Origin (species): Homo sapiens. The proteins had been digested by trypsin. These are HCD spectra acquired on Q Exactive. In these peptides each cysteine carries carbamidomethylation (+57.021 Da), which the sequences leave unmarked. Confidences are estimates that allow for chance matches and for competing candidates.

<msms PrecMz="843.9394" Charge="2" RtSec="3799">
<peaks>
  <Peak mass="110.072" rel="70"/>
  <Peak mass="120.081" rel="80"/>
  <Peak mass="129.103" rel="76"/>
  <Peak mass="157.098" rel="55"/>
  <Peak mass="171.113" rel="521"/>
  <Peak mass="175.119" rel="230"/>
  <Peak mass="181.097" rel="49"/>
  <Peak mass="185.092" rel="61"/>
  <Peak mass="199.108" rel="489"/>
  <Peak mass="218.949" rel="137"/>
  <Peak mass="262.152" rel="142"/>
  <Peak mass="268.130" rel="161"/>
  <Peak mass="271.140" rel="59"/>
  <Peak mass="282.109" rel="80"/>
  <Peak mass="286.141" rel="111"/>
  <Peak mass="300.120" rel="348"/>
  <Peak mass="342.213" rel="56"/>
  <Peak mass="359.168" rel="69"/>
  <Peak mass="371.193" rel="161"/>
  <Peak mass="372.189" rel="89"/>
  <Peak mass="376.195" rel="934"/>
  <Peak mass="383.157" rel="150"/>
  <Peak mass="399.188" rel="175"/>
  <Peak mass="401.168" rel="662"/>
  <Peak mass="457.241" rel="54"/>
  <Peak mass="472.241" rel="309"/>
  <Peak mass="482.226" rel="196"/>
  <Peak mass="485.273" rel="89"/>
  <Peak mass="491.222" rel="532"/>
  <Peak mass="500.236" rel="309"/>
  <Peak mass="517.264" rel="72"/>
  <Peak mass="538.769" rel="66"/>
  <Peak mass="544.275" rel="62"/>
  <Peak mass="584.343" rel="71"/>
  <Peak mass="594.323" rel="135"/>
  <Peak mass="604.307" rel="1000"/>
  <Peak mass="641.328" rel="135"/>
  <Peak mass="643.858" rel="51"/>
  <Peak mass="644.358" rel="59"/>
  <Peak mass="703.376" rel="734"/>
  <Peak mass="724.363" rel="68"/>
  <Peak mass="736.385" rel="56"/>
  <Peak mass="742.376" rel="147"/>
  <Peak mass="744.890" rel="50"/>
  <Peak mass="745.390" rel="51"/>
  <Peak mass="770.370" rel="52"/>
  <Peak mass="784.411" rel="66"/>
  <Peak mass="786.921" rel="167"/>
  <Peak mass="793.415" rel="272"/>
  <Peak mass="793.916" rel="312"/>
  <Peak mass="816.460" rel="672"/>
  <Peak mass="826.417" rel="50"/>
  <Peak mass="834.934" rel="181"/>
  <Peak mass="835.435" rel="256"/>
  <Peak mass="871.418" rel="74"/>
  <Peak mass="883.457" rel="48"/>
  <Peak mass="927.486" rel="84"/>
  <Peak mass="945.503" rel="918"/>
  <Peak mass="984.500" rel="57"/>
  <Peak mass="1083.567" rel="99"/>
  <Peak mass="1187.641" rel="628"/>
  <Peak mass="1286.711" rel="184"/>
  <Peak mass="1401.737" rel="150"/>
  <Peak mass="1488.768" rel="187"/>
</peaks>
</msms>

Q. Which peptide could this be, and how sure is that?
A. TPSDVK(gg)ELVLDNSR
Chance of being right: 0.99

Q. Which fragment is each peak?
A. 604.307 y5, 376.195 y3, 945.503 y8, 703.376 y6, 816.460 y7, 401.168 b4, 1187.641 y9, 491.222 y4, 171.113 a2, 199.108 b2, 300.120 internal PSD, 793.916 y13²⁺ iso1, 472.241 a5, 500.236 b5, 793.415 y13²⁺, 835.435 parent-H2O²⁺ iso1, 175.119 y1, 482.226 b5-H2O, 1488.768 y12, 1286.711 y10, 834.934 parent-H2O²⁺, 399.188 internal PSDV, 268.130 b3-H2O, 1401.737 y11, 383.157 b4-H2O, 742.376 b6, 262.152 y2, 641.328 internal PSDVK(gg), 594.323 y9²⁺, 286.141 b3, 1083.567 b9, 372.189 internal K(gg)E, 485.273 internal K(gg)EL, 927.486 y8-H2O, 282.109 internal PSD-H2O, 871.418 b7, 584.343 internal VK(gg)EL, 359.168 y3-NH3, 724.363 b6-H2O, 784.411 y13-H2O²⁺, 544.275 internal SDVK(gg), 185.092 internal PS, 644.358 y10²⁺ iso1, 984.500 b8, 342.213 internal VK(gg), 157.098 internal PS-CO, 457.241 internal DVK(gg), 770.370 internal PSDVK(gg)E, 745.390 y12²⁺ iso1, 643.858 y10²⁺, 744.890 y12²⁺, 181.097 b2-H2O

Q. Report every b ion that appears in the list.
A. b2, b3, b4, b5, b6, b7, b8 and b9.

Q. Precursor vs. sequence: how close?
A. Referenced to the computed m/z of 843.9365, the error is +3.4 ppm.